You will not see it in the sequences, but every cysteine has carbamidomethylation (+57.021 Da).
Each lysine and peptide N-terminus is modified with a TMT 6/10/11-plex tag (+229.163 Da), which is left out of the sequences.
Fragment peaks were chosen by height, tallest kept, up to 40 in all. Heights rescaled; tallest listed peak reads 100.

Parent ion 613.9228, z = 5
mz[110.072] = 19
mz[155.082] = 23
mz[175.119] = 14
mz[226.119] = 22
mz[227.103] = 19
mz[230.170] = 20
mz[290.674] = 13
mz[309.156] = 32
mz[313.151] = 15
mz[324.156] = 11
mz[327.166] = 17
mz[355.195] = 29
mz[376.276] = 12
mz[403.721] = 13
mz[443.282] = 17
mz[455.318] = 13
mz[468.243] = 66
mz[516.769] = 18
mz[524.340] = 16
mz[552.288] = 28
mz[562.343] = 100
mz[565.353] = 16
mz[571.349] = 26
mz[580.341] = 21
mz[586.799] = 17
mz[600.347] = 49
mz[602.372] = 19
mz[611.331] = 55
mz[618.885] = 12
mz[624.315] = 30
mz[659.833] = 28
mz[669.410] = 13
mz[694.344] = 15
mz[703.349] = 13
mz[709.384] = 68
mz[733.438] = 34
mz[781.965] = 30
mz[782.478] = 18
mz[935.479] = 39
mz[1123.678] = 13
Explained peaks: 562.343 -> y8-H3PO4²⁺; 709.384 -> b4; 468.243 -> b6²⁺; 611.331 -> y8²⁺; 600.347 -> y5; 935.479 -> b6; 733.438 -> y12-H3PO4²⁺; 624.315 -> b10²⁺; 781.965 -> y13-H3PO4²⁺; 355.195 -> b4²⁺; 659.833 -> b11²⁺; 552.288 -> b8²⁺; 155.082 -> int PG; 226.119 -> int PGA; 580.341 -> b3; 230.170 -> cleaved tag; 227.103 -> int EP; 110.072 -> imm H; 516.769 -> b7²⁺; 443.282 -> b2; 327.166 -> int PGAT; 586.799 -> b9-H2O²⁺; 694.344 -> b12-H2O²⁺; 313.151 -> int PSQ; 175.119 -> y1; 290.674 -> b3²⁺; 703.349 -> b12²⁺; 403.721 -> b5²⁺; 455.318 -> int PK; 669.410 -> y10-H3PO4²⁺; 1123.678 -> y8-H3PO4; 618.885 -> y9-H3PO4²⁺; 324.156 -> int PEP
Match: VNHEPEPASGASPGATIPKS[Phospho]PSQLR (very strong, 98%)
Monoisotopic mass: 3064.5749 Da; Mass error: +0.9 ppm; Backbone bonds with an ion: 13 of 24; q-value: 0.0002; Order not fixed by the main ion series: V1-N2, S9-G10, P13-I17, P18-S20, P21-L24

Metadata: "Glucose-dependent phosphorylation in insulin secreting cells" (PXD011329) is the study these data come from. The origin of the sample is Rattus norvegicus. RIPA lysis, TCEP reduction, iodoacetamide alkylation, methanol/chloroform precipitation, trypsin/LysC digestion, TMT10plex labelling and pooling, TiO2 phosphopeptide enrichment; nano RP-LC MS/MS on an LTQ Orbitrap Elite with C18 PepMap columns. Protease for the digest: trypsin. Measurements were performed with LTQ Orbitrap Elite as the instrument.